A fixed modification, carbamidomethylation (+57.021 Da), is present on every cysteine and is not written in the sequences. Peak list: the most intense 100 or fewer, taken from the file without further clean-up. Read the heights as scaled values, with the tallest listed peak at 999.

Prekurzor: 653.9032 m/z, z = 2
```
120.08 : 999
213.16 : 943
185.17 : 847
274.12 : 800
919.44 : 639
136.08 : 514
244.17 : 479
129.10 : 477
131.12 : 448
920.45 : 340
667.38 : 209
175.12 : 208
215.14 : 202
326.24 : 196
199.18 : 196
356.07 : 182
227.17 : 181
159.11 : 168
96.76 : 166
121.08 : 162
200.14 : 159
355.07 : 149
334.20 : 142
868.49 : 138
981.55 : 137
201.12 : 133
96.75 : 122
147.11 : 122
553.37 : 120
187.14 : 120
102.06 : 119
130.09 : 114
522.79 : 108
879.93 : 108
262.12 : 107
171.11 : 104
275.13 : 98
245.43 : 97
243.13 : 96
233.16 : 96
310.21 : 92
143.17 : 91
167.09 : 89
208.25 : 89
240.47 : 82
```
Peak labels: 147.11 y1, 244.17 y2, 553.37 y5, 868.49 y8, 981.55 y9, 213.16 b2, 326.24 b3, 129.10 y1-H2O, 130.09 y1-NH3, 185.17 a2, 102.06 imm. E
Rank 1: LVLIEGEPIVPK
Estimated probability: 99%
Alternatives: nothing close
Modified residues: none
Elemental formula: C62H107N13O17
Mass error: +0.8 ppm
Bond coverage: 6 of 11
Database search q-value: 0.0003
Order not shown by the fragments: L1-V2, E5-E7, P8-V10

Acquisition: The biological material was derived from Trichoplax sp. H2. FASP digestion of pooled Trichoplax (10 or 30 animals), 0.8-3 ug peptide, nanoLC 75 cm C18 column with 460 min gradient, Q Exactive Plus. Conditions of this sample: material: whole animals. Enzymatic digestion was performed using trypsin. Fragmentation by HCD.